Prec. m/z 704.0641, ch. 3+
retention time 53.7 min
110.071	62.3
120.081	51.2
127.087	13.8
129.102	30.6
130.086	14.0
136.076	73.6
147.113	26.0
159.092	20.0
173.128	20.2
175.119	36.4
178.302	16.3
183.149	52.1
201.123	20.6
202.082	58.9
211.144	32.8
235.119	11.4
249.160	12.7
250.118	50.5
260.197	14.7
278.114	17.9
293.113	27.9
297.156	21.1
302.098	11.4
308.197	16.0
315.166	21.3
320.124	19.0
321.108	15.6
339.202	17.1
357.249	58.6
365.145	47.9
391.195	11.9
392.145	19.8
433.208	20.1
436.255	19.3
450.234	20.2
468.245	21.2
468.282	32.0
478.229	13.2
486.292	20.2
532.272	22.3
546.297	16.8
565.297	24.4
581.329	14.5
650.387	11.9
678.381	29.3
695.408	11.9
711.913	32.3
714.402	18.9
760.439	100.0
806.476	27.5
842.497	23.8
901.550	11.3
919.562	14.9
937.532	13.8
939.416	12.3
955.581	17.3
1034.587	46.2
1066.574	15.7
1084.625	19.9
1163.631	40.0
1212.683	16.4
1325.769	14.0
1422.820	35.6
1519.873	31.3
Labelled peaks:
m/z 129.102: y1-H2O
m/z 130.086: y1-NH3
m/z 136.076: imm Y
m/z 147.113: y1
m/z 173.128: a2
m/z 201.123: b2
m/z 260.197: y2
m/z 297.156: b3-H2O
m/z 308.197: internal-LPP
m/z 315.166: b3
m/z 339.202: internal-PLQ
m/z 357.249: y3
m/z 365.145: internal-SNY
m/z 391.195: internal-NYL
m/z 436.255: internal-PPLQ
m/z 450.234: a4
m/z 468.245: internal-PLQE
m/z 468.282: y4-H2O
m/z 478.229: b4
m/z 486.292: y4
m/z 565.297: internal-PPLQE
m/z 581.329: internal-PLQEL
m/z 678.381: internal-PPLQEL
m/z 711.913: y12^2
m/z 714.402: y6
m/z 760.439: y13^2
m/z 842.497: y7
m/z 955.581: y8
m/z 1084.625: y9
m/z 1212.683: y10
m/z 1325.769: y11
m/z 1422.820: y12
m/z 1519.873: y13
Interpretation: ISNYLPPLQELKLDEPLK (confidence 99%)
Chemical formula: C98H160N22O29; Explained intensity: 53%; Backbone bonds with an ion: 15 of 17; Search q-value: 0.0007

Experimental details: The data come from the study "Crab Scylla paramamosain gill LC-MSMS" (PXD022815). This one is from Scylla paramamosain. The digest was prepared with trypsin. Spectra were recorded on Orbitrap Fusion Lumos using HCD fragmentation.